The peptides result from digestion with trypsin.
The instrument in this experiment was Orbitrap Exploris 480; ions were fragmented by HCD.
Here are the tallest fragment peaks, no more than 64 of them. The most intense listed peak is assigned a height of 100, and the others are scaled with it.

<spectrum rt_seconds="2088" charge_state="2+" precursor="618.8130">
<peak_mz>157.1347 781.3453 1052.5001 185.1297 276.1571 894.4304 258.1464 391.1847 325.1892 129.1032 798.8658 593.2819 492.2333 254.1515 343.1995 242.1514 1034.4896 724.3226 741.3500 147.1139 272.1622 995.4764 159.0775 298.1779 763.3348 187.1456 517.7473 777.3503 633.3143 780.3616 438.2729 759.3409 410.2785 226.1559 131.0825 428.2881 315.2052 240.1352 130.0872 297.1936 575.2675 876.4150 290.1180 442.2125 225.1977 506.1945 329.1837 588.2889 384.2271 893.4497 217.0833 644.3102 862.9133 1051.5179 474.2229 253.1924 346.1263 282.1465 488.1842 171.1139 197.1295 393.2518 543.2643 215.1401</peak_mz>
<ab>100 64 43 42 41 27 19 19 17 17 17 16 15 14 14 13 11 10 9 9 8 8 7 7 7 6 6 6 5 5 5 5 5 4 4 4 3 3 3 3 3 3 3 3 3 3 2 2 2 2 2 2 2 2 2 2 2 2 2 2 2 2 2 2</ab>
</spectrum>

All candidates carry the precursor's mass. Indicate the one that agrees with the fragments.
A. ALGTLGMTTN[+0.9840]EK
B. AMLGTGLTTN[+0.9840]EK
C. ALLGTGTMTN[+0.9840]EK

Answer: A

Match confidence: very high
Labelled peaks: {"a2": 157.1347, "y7": 781.3453, "y10": 1052.5001, "b2": 185.1297, "y2": 276.1571, "y8": 894.4304, "y2-H2O": 258.1464, "y3": 391.1847, "b4-H2O": 325.1892, "y1-H2O": 129.1032, "y5": 593.2819, "y4": 492.2333, "internal LGT-H2O": 254.1515, "b4": 343.1995, "b3": 242.1514, "y10-H2O": 1034.4896, "y6": 724.3226, "y1": 147.1139, "internal LGT": 272.1622, "y9": 995.4764, "internal GT": 159.0775, "y7-H2O": 763.3348, "internal TL-CO": 187.1456, "y10-H2O²⁺": 517.7473, "b5-H2O": 438.2729, "internal GT-CO": 131.0825, "a4": 315.2052, "y1-NH3": 130.0872, "y5-H2O": 575.2675, "y8-H2O": 876.4150, "internal GMT": 290.1180, "internal GTLG": 329.1837, "internal TN[+0.9840]": 217.0833, "y4-H2O": 474.2229, "internal TN[+0.9840]E": 346.1263, "internal LG": 171.1139, "internal TL-H2O": 197.1295, "internal TL": 215.1401}